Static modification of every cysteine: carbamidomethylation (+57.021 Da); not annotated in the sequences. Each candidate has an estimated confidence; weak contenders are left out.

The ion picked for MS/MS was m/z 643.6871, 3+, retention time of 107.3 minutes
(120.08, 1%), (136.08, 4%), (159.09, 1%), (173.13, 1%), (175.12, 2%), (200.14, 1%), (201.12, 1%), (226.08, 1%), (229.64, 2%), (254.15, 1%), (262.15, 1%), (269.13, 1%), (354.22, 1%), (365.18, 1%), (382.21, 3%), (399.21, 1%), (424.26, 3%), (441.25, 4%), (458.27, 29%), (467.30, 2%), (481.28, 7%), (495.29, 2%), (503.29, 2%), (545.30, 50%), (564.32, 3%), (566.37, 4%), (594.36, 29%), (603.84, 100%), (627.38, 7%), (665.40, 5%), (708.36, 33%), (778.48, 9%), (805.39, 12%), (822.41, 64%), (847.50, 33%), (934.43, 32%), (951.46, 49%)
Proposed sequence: LPNGLVIASLENYSPVSR, almost certain, 99%
Mass error: +1.4 ppm
Share of listed intensity explained: 75%
Bond coverage: 11 of 17
Precursor neutral mass: 1928.039 Da
Stretches of unproven order: L1-G4, I7-A8, S9-L10, P15-V16
Annotated peaks: [(822.41, "y7+"), (545.30, "y5+"), (951.46, "y8+"), (708.36, "y6+"), (847.50, "b9-H2O+"), (934.43, "y8-NH3+"), (458.27, "y4+"), (594.36, "b6+"), (805.39, "y7-NH3+"), (778.48, "b8+"), (481.28, "PNGLV internal"), (566.37, "a6+"), (136.08, "immonium Y"), (441.25, "y4-NH3+"), (382.21, "b4+"), (495.29, "b5+"), (175.12, "y1+"), (229.64, "y4++"), (467.30, "a5+"), (262.15, "y2+"), (365.18, "b4-NH3+"), (269.13, "PNG internal"), (201.12, "SL internal"), (173.13, "SL-CO internal")]

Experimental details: The sample was prepared from Homo sapiens. Conditions of this sample: clinical group: ovarian cancer metastasis; extract: ECM enrichment, urea solubilization, trypsin digest. The sample was digested using trypsin. The data come from Q Exactive.